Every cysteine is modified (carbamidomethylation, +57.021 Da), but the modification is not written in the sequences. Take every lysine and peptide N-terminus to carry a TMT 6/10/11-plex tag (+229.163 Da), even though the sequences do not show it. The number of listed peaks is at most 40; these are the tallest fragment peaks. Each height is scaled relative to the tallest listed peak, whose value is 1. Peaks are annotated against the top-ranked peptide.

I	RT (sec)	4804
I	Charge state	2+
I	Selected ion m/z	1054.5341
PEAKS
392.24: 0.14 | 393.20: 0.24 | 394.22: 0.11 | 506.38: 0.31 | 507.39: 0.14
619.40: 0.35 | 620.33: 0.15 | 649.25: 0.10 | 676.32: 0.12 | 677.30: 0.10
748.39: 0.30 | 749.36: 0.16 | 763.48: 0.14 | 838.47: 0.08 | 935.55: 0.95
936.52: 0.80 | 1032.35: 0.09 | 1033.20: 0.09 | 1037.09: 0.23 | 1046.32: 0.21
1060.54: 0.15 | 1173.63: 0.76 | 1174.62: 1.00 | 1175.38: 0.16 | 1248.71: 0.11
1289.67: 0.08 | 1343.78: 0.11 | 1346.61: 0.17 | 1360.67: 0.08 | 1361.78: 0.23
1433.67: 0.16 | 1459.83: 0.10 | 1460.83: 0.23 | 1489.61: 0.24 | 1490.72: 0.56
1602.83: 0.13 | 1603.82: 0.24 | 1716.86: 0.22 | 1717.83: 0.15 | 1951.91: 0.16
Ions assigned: 392.24 -> y3 +GCR, 649.25 -> y5 +QE, 748.39 -> y6 +V, 1173.63 -> y10, 1489.61 -> y14, 1602.83 -> y15 +I, 393.20 -> b1 +Y, 506.38 -> b2 +L, 619.40 -> b3 +I, 676.32 -> b4 +G, 763.48 -> b5 +S, 935.55 -> b7 +GD, 1360.67 -> b11, 1459.83 -> b12 +V, 1716.86 -> b14 +QE, 1343.78 -> b11-NH3, 1046.32 -> precursor-NH3²⁺, 507.39 -> b2 13C, 620.33 -> b3 13C, 749.36 -> y6 13C, 1717.83 -> b14 13C
Peptide call: YLIGSGDNPTIVQEGCR [0.99]
Mods: only the fixed ones
Molecular formula: C87[13C]4H147N24[15N]O30S
Precursor mass error: -1.6 ppm
Explained intensity: 52%
Bond coverage: 9 of 16
Protein match: Ankyrin repeat and LEM domain-containing protein 2 (ANKLE2, Q86XL3)
Protein positions: 335-351
Neutral mass: 2107.054 Da
Order not fixed by the main ion series: G6-D7, N8-I11, Q13-E14, G15-R17

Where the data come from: The sample analysed here came from Homo sapiens. Conditions of this sample: fraction: 5. The digesting enzyme was trypsin. Mass spectrometer: Orbitrap Fusion Lumos. Fragmentation method: CID. Low-resolution MS/MS; allow 0.5 m/z on fragment masses.